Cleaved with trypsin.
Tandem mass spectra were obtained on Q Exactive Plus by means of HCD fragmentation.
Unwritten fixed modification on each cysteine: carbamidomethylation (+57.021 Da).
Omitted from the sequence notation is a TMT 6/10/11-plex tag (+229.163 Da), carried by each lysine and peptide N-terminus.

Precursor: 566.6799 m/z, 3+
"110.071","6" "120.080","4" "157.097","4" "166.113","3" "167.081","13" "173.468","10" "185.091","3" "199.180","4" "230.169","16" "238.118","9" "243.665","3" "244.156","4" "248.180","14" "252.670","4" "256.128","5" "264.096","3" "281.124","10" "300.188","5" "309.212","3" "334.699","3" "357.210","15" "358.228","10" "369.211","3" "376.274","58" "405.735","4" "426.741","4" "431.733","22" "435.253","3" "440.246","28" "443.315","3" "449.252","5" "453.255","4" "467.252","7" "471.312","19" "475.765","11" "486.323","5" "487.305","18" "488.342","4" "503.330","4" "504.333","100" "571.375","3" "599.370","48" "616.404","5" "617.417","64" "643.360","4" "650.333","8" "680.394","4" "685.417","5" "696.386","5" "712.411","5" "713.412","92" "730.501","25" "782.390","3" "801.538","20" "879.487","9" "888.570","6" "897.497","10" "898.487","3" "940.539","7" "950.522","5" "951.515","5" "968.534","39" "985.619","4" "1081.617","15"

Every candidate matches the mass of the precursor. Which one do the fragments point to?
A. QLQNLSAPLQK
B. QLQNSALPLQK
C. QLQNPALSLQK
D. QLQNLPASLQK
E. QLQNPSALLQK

Choice E, QLQNPSALLQK. Count the b and y ions that match: 11 for A, 11 for B, 12 for C, 11 for D and 16 for E.

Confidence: firm, 99%
Fragment ions:
376.274,y1
504.333,y2
252.670,y2 2+
617.417,y3
309.212,y3 2+
730.501,y4
801.538,y5
888.570,y6
985.619,y7
358.228,b1
471.312,b2
599.370,b3
713.412,b4
897.497,b6
968.534,b7
1081.617,b8
486.323,y2-H2O
487.305,y2-NH3
244.156,y2-NH3 2+
696.386,b4-NH3
879.487,b6-H2O
950.522,b7-H2O
951.515,b7-NH3
443.315,a2
571.375,a3
685.417,a4
940.539,a7
157.097,internal PS-CO
167.081,internal PS-H2O
185.091,internal PS
238.118,internal PSA-H2O
256.128,internal PSA
369.211,internal PSAL
230.169,whole tag